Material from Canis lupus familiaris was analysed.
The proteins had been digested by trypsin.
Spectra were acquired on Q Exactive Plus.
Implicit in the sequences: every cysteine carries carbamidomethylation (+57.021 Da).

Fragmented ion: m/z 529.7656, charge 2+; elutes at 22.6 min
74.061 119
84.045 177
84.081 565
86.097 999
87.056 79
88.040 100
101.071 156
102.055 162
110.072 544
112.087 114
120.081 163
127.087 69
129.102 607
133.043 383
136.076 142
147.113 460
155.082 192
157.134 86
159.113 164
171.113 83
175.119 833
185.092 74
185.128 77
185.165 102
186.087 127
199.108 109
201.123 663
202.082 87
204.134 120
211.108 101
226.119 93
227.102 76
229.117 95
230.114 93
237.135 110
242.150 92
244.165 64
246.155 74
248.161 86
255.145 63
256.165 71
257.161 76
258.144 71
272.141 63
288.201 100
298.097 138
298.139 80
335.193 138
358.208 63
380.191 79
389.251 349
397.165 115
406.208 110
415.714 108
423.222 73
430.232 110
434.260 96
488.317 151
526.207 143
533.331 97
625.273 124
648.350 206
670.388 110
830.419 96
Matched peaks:
y1 +K: 147.113
y2 +T: 248.161
y3 +S: 335.193
y4 +V: 434.260
y5 +V: 533.331
y6 +H: 670.388
y7 +C: 830.419
y7^2+: 415.714
b2 +DL: 229.117
b4 +CH: 526.207
b5 +V: 625.273
y1-18: 129.102
b2-18: 211.108
a1: 88.040
a2: 201.123
int CHV: 397.165
immonium T: 74.061
immonium K-17: 84.081
immonium L/I: 86.097
immonium H: 110.072
immonium C(cam): 133.043
Ranking: {"DLCHVVSTK": "90%"}
Mods: only the fixed ones | Intensity explained: 51% | Backbone bonds with an ion: 7 of 8 | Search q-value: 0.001 | Protein match: Ribonuclease/angiogenin inhibitor 1 (RNH1, A0A8C0TL53) | Residues: 379-387 | Taxon: Canis lupus | Measured neutral mass: 1057.517 Da